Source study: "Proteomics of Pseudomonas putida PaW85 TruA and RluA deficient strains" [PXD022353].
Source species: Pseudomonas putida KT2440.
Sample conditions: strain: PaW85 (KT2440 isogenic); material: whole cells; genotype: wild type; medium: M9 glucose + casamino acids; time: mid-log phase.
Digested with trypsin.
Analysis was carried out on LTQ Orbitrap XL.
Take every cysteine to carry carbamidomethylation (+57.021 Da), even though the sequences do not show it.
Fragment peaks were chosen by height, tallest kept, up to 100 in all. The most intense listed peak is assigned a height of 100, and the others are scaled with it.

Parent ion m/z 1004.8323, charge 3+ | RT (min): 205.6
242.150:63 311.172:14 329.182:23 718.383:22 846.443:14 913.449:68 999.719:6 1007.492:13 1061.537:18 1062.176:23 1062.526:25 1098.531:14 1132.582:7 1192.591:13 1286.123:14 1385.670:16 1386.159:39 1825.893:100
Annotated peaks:
y17 1825.893
y17++ 913.449
b2 242.150
b3 329.182
y10 1061.537
y27++ 1385.670
b3-H2O 311.172
y23++ 1192.591
y11 1132.582
Sequence: LQSLDASTGEALPYSFAQATEAEVDKAAK with an M+1 precursor (0.90)
Modified residues: none | Monoisotopic mass: 3010.4771 Da | Intensity explained: 65% | Cleavages seen: 6 of 28 | From protein: 2,5-dioxovalerate dehydrogenase (PP_3602, Q88GW5) | Protein's organism: Pseudomonas putida